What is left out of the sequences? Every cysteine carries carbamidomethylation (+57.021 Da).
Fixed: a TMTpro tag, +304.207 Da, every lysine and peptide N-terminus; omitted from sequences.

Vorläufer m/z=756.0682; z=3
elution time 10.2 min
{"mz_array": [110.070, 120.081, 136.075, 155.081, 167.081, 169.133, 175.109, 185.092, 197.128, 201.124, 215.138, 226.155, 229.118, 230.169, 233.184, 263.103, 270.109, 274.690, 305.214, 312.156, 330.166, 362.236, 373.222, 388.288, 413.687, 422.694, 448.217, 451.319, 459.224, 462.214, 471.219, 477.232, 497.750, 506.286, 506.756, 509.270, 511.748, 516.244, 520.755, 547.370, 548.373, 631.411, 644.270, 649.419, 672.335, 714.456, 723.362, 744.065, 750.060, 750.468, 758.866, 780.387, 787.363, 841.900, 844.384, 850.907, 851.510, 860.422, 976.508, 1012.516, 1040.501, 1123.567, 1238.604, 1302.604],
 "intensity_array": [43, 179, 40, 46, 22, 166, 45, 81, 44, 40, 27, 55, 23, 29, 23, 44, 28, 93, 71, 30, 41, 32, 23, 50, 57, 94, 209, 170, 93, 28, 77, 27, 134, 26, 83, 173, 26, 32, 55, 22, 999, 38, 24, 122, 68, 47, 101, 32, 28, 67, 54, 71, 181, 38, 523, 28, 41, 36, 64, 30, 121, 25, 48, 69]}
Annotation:
451.319 → y1+
548.373 → y2+
274.690 → y2++
649.419 → y3+
750.468 → y4+
851.510 → y5+
362.236 → b1+
509.270 → b2+
672.335 → b3+
787.363 → b4+
844.384 → b5+
1040.501 → b7+
1302.604 → b9+
631.411 → y3-H2O+
723.362 → b4-CH4SO+
780.387 → b5-CH4SO+
976.508 → b7-CH4SO+
1123.567 → b8-CH4SO+
1238.604 → b9-CH4SO+
1012.516 → a7+
750.060 → prec-H2O+++
155.081 → internal GP
169.133 → internal PV-CO
197.128 → internal PV
201.124 → internal DL-CO
215.138 → internal LT
229.118 → internal DL
263.103 → internal FD
270.109 → internal DGP
312.156 → internal DLT-H2O
330.166 → internal DLT
459.224 → internal PVFD
477.232 → internal FDLT
120.081 → Imm-F
136.075 → Imm-Y
305.214 → cleaved tag
Rank 1: GM[Oxidation]YDGPVFDLTTTPK
Match confidence: confident, 99%
Close rivals: none
Calculated monoisotopic mass: 2265.1848 Da | Intensity explained: 73% | Backbone bonds with an ion: 12 of 14 | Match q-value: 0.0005 | Neutral mass: 2265.183 Da | Residues whose order the peaks leave open: P6-V7, F8-D9

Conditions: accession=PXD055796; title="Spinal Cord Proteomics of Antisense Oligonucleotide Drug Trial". Origin (species): Homo sapiens. Sample conditions: run type: fraction series; material: spinal cord tissue; extract: high-pH reversed-phase peptide fraction; fraction: 87. The proteins had been digested by trypsin. Mass spectrometer: Orbitrap Astral. Fragmentation method: HCD.